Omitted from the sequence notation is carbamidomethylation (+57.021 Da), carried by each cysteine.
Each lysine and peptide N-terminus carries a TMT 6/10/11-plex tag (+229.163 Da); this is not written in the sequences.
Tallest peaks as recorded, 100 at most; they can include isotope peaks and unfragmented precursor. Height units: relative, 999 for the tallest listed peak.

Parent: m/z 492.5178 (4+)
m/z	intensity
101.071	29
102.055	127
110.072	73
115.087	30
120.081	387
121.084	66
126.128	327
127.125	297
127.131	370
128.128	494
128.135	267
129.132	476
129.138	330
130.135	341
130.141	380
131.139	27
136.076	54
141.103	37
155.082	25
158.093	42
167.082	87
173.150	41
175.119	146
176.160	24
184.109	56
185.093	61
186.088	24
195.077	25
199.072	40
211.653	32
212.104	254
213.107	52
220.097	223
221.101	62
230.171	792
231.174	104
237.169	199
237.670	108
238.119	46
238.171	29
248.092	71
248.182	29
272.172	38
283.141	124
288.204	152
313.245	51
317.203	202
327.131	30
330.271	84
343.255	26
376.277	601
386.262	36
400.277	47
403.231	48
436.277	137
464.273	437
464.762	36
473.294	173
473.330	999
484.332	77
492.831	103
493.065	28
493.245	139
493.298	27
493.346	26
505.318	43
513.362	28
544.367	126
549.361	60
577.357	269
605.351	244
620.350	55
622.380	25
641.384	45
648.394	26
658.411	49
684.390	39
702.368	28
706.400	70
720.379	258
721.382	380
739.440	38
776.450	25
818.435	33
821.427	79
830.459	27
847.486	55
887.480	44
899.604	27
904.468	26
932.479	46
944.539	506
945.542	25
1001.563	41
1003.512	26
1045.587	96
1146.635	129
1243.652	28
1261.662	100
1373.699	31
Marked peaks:
y1 +K: 376.28
y2 +E: 505.32
y3 +D: 620.35
y4 +R: 776.45
y5 +A: 847.49
y6 +P: 944.54
y7 +T: 1045.59
y8 +T: 1146.64
y9 +D: 1261.66
b1 +S: 317.20
b2 +F: 464.27
b3 +L: 577.36
b4 +E: 706.40
b5 +D: 821.43
y5-NH3: 830.46
y9-H2O: 1243.65
b6-H2O: 904.47
a2: 436.28
a3: 549.36
Imm-E: 102.06
Imm-F: 120.08
whole tag: 230.17
reporter ion: 126.13
reporter ion: 127.13
reporter ion: 127.13
reporter ion: 128.13
reporter ion: 128.14
reporter ion: 129.13
reporter ion: 129.14
reporter ion: 130.14
reporter ion: 130.14
reporter ion: 131.14
Imm-F 13C: 121.08
whole tag 13C: 231.17
y6 13C: 945.54
Call: SFLEDTTPARDEK
Match confidence: 99%
Other candidates: none close
Molecular formula: C80[13C]8H141N19[15N]2O29 | From protein: Rab-like protein 6 (RABL6, Q3YEC7) | Location: 402-414 | Observed mass: 1966.042 Da

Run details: This sample is of Homo sapiens origin. Recorded for this sample: strain: iPSC line with NKX2-1 GFP and SFTPC tdTomato reporters; material: iPSC-derived alveolar epithelial type 2 cells; genotype: doxycycline-inducible KRAS G12D in AAVS1; extract: whole proteome; tmt mix: doxycycline vs vehicle. The peptides come from proteins digested with trypsin. The experiment used Q Exactive HF-X as its mass spectrometer. Where isotope peaks gave a fragment's charge, it was converted to its singly charged m/z.